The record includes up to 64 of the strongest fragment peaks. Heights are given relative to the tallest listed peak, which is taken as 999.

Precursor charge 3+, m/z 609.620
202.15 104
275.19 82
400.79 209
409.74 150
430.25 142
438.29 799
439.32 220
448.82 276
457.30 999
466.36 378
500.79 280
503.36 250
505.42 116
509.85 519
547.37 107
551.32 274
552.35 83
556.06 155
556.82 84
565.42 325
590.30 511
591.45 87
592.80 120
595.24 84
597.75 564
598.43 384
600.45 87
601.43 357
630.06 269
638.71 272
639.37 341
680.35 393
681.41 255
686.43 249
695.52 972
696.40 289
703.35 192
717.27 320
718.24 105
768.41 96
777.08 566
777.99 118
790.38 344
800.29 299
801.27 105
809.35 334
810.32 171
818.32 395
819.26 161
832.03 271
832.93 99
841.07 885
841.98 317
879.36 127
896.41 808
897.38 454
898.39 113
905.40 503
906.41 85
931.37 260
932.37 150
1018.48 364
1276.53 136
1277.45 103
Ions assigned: y2 +QK 275.19; y3 +Y 438.29; y4 +I 551.32; y5 +E 680.35; y6 +E 809.35; y7 +S 896.41; y7++ 448.82; y8++ +L 505.42; y9++ +T 556.06; b3 +HYE 430.25; b6 +TGE 717.27; b7 +T 818.32; b7++ 409.74; b8 +L 931.37; b8++ 466.36; b9 +S 1018.48; b9++ 509.85; b11 +EE 1276.53; b11++ 638.71; b12++ +I 695.52; b13++ +Y 777.08; b14++ +Q 841.07; y7-NH3 879.36; b7-H2O 800.29; b7-H2O++ 400.79; b8-H2O++ 457.30; b9-H2O++ 500.79; b10-H2O++ 565.42; b12-H2O++ 686.43; b14-H2O++ 832.03; y3 isotope 439.32; y4 isotope 552.35; b6 isotope 718.24; b7-H2O isotope 801.27; y6 isotope 810.32; b7 isotope 819.26; y7 isotope 897.38; b8 isotope 932.37; b11 isotope 1277.45
Candidate: HYETGETLSEEIYQK (very high)
Formula: C80H119N19O30
Theoretical neutral mass: 1825.8370 Da
Intensity explained: 69%
Bond coverage: 10 of 14
Precursor neutral mass: 1825.838 Da

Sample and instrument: The sample under study is from Ceratopteris richardii. The digest was prepared with trypsin. MS used: Orbitrap Fusion. Fragment masses are of low resolution, good to about 0.5 m/z.